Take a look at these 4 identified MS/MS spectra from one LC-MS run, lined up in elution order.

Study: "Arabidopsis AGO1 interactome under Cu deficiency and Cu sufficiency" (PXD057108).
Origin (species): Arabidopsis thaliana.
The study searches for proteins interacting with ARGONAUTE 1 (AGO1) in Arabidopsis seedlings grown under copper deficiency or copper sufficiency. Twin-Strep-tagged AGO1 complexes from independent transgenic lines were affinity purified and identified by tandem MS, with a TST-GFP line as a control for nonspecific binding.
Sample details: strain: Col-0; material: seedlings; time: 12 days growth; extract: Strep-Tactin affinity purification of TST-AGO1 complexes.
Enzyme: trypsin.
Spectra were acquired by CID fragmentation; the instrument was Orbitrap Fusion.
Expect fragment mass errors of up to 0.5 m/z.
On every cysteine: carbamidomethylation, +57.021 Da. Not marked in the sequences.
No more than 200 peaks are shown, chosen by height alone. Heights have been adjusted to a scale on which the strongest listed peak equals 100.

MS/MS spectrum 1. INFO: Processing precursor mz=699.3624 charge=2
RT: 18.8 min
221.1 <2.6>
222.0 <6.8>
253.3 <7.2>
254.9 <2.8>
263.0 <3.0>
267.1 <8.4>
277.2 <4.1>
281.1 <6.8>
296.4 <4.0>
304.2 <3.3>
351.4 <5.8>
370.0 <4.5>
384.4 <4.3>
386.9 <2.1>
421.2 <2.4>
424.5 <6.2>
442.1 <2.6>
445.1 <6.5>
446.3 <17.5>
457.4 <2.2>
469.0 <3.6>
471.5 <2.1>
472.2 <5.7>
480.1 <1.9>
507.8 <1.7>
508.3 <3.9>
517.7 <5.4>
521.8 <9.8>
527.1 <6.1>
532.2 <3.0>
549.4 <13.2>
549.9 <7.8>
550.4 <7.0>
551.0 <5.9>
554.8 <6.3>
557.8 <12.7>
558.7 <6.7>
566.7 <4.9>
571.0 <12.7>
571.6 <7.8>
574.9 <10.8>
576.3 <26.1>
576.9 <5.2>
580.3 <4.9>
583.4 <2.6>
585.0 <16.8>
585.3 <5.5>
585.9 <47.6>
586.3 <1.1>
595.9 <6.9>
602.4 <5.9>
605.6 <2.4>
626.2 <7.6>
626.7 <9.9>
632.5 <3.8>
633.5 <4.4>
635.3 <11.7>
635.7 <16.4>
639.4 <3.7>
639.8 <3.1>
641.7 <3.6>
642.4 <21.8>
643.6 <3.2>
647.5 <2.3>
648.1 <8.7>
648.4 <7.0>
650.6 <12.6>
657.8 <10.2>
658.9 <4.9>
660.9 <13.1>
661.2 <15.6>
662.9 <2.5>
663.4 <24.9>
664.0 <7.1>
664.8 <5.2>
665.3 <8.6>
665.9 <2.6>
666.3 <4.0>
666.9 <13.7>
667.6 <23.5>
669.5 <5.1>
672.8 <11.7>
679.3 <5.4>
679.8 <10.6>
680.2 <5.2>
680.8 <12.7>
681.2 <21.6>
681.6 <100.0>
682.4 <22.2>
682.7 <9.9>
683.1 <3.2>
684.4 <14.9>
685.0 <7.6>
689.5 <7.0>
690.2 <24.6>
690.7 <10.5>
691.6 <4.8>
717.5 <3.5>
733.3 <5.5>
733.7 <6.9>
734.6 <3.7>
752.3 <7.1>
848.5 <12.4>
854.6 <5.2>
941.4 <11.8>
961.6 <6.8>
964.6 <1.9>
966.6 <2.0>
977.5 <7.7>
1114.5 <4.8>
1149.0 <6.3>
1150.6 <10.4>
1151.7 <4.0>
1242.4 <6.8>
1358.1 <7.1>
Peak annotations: y7 (848.5) | y9 +HE (1114.5) | y9²⁺ (557.8) | b4 (421.2) | b6 +ED (665.3) | b7 +S (752.3) | b10 +QNR (1150.6) | b5-H2O (532.2) | parent-H2O²⁺ (690.2) | b10 isotope (1151.7)
Hits: {"LGIHEDSQNRTK": "90%"}

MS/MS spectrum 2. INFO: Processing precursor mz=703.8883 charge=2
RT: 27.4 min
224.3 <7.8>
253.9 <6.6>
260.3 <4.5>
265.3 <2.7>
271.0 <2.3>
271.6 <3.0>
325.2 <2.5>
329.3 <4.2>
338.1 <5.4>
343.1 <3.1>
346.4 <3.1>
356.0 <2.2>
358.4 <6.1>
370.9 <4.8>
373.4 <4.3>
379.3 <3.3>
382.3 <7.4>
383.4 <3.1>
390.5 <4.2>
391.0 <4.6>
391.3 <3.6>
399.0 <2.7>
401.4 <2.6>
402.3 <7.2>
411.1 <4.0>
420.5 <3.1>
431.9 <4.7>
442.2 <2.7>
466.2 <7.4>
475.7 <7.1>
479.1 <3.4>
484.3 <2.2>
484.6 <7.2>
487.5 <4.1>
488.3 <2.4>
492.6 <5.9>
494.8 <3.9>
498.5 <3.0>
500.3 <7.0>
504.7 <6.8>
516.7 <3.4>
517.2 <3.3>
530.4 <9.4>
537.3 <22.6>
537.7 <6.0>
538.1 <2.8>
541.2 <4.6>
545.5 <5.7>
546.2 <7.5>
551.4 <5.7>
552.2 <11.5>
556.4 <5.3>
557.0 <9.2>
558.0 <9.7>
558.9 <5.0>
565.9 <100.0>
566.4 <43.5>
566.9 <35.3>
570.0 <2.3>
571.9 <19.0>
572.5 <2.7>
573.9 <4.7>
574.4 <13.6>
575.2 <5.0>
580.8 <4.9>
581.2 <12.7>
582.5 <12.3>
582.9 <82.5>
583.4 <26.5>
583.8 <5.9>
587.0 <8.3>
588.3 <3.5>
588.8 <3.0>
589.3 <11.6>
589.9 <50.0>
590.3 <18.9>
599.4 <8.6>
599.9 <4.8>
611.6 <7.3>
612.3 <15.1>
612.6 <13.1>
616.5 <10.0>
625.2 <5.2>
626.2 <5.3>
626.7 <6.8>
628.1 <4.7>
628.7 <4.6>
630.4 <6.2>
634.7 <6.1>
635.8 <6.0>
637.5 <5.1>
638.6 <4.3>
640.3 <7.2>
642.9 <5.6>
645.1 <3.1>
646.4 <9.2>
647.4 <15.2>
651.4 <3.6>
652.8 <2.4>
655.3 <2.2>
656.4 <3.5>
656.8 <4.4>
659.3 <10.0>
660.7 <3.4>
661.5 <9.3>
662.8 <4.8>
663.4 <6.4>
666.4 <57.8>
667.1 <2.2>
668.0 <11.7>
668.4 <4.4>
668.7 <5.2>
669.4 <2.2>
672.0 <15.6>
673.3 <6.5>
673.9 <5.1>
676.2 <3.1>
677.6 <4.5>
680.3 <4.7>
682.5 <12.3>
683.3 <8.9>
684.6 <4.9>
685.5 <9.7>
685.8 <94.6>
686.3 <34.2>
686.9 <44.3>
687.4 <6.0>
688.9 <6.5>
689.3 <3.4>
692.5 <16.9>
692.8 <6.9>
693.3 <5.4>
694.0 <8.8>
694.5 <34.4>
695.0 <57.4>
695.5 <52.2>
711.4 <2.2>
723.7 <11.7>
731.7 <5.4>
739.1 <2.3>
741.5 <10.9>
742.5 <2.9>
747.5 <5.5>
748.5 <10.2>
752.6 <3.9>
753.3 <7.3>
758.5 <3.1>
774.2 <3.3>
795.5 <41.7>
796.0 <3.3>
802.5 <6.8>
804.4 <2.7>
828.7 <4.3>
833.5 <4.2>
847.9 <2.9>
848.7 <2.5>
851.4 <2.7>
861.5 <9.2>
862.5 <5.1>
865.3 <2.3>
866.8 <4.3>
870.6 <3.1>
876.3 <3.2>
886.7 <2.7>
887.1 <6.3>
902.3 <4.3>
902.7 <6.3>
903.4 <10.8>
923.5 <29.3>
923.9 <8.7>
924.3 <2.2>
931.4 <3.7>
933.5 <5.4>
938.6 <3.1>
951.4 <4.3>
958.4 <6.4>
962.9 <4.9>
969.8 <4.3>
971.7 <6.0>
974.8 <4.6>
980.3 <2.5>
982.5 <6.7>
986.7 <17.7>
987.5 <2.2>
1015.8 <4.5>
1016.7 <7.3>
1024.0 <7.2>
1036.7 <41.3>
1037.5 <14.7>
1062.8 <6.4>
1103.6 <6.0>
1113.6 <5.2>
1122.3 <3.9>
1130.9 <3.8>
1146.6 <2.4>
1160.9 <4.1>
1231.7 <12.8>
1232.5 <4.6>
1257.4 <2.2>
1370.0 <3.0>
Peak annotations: y4 (537.3) | y5 +E (666.4) | y6 +E (795.5) | y7 +K (923.5) | y8 +L (1036.7) | y9²⁺ +K (582.9) | y10²⁺ +E (647.4) | b4 (484.3) | b6 +KE (741.5) | b7 +E (870.6) | b9²⁺ +FN (566.4) | b9-H2O (1113.6) | parent-H2O²⁺ (695.0) | b6 isotope (742.5)
Hits: {"IEKLKEEFNTR": "99%"}

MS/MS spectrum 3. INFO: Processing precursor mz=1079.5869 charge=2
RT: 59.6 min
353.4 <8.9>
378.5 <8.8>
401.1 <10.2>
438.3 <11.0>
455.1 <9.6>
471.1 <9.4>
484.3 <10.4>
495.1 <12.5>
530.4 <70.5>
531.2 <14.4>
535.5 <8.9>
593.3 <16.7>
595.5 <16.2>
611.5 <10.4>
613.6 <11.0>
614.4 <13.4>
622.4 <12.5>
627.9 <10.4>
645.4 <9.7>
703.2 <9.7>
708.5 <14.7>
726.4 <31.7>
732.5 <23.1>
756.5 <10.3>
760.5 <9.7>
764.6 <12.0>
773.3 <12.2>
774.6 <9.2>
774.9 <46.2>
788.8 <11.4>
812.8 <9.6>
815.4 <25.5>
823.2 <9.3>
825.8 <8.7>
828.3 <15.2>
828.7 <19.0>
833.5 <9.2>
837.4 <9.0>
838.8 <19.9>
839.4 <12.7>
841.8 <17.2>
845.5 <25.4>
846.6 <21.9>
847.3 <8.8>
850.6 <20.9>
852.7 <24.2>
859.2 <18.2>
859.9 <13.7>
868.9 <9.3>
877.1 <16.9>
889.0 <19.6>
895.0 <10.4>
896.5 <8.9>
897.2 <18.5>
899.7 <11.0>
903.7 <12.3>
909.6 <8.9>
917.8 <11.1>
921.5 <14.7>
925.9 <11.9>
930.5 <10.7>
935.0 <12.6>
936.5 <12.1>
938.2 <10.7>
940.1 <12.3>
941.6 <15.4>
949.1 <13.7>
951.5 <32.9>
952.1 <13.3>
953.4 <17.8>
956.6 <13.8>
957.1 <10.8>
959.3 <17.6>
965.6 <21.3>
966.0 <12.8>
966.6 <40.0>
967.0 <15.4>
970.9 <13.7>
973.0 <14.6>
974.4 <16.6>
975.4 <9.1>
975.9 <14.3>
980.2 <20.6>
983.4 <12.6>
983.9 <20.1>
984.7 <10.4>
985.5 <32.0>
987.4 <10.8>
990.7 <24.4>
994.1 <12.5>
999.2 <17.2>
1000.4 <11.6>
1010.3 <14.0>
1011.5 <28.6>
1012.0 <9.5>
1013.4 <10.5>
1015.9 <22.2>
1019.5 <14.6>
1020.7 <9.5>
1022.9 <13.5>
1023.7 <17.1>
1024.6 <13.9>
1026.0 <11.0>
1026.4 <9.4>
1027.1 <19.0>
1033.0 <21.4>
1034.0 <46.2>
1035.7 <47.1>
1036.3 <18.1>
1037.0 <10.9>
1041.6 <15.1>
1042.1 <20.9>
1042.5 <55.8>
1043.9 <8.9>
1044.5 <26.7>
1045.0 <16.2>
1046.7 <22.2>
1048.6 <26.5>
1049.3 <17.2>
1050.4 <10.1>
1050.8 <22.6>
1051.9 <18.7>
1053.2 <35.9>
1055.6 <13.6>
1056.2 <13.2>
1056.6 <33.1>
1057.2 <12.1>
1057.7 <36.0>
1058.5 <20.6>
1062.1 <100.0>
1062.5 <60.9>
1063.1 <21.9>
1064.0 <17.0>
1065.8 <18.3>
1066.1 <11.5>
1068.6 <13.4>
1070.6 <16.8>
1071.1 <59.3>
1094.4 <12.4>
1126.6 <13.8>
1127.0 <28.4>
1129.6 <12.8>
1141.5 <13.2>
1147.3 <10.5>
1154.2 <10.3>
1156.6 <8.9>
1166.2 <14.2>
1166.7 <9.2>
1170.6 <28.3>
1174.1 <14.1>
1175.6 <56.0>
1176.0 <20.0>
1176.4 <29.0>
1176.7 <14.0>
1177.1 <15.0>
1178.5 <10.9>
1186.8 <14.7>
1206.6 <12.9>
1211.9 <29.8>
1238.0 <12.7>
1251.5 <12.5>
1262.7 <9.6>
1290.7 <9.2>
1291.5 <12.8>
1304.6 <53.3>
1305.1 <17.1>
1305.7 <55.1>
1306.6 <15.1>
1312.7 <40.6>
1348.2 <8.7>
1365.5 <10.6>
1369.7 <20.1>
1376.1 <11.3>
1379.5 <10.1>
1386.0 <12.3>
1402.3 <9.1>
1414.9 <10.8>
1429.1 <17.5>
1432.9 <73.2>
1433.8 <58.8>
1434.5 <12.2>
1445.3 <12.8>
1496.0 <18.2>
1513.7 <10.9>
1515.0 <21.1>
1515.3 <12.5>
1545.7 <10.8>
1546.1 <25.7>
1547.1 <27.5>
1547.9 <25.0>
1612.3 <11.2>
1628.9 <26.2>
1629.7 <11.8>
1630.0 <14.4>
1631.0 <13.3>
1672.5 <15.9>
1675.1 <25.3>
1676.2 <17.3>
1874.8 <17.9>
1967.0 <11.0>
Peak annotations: y4 (530.4) | y5 +D (645.4) | y6 +S (732.5) | y7 +L (845.5) | y10 +TTQ (1175.6) | y11 +E (1304.6) | y12 +K (1432.9) | y14 +EL (1675.1) | y16²⁺ +LL (951.5) | b4 (484.3) | b6 +EL (726.4) | b8 +KE (983.4) | b14 (1628.9) | b6-H2O (708.5) | b7-NH3 (837.4) | b8-H2O (965.6) | b8-NH3 (966.6) | parent-H2O²⁺ (1070.6) | y4 isotope (531.2) | y12 isotope (1433.8) | y14 isotope (1676.2)
Hits: {"EQLLELKETTQLSDEILR": "99%"}

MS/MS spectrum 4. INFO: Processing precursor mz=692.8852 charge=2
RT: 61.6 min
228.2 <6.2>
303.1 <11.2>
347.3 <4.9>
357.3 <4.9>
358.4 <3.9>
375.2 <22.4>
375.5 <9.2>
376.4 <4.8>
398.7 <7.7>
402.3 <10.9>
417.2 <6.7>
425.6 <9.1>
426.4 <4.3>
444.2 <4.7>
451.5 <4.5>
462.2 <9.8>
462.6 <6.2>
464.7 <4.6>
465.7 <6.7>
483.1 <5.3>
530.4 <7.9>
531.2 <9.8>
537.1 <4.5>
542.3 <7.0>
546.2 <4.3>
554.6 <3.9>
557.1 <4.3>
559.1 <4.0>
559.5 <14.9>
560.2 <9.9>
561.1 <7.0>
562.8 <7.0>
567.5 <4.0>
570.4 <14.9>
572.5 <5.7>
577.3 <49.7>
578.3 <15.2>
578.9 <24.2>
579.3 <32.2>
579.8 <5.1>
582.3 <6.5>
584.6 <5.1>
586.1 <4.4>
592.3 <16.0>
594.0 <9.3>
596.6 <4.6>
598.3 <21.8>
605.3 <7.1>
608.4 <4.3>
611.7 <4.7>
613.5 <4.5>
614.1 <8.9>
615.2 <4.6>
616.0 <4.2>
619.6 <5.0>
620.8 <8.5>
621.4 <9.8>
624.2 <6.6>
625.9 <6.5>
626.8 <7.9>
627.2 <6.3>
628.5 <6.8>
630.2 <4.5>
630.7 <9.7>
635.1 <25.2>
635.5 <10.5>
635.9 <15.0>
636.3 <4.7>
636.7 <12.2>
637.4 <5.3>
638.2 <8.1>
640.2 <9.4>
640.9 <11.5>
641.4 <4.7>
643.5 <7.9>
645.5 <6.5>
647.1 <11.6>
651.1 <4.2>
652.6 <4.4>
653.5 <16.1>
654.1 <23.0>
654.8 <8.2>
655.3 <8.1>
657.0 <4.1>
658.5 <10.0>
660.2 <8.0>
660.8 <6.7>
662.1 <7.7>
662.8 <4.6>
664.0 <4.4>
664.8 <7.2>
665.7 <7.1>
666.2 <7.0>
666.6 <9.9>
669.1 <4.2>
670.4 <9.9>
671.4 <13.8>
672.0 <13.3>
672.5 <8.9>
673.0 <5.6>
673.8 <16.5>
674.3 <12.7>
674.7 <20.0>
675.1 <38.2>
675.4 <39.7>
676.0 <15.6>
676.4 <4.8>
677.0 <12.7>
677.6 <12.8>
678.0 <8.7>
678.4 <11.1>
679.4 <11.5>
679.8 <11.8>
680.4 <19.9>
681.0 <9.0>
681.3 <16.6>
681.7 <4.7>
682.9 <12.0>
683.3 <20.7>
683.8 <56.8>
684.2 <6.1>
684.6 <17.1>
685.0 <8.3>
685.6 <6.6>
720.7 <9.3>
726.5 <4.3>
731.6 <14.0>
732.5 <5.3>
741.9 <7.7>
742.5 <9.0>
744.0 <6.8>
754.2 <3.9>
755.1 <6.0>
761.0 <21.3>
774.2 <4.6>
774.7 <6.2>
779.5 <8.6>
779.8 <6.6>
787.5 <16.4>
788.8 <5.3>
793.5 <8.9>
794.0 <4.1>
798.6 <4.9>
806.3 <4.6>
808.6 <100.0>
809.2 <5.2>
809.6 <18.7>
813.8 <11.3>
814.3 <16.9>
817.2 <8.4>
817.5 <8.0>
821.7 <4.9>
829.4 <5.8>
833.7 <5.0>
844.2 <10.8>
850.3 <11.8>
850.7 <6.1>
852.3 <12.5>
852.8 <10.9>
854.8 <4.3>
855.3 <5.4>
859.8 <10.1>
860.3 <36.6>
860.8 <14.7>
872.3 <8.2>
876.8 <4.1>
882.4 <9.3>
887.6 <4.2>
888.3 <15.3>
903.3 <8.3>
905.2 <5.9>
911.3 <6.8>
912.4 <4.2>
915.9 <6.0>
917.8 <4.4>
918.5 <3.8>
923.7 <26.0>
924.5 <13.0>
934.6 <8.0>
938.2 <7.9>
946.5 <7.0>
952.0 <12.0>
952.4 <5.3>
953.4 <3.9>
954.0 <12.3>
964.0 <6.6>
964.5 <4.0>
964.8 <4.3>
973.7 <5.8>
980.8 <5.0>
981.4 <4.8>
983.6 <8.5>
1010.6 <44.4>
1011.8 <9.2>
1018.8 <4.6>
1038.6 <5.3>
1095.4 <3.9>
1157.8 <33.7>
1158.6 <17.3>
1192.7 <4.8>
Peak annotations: y3 +GAR (303.1) | y4 +V (402.3) | y6 +PV (598.3) | y8 +PL (808.6) | y9 +D (923.7) | y10 +S (1010.6) | y11 +F (1157.8) | y11²⁺ (579.3) | b3 +NLF (375.2) | b4 +S (462.2) | b5 +D (577.3) | b6 +P (674.3) | b7 +L (787.5) | b9 +PV (983.6) | b3-H2O (357.3) | b5-H2O (559.5) | a3 (347.3) | parent-H2O²⁺ (683.8) | b5 isotope (578.3) | y11 isotope (1158.6)
Hits: {"NLFSDPLPVVGAR": "99%"}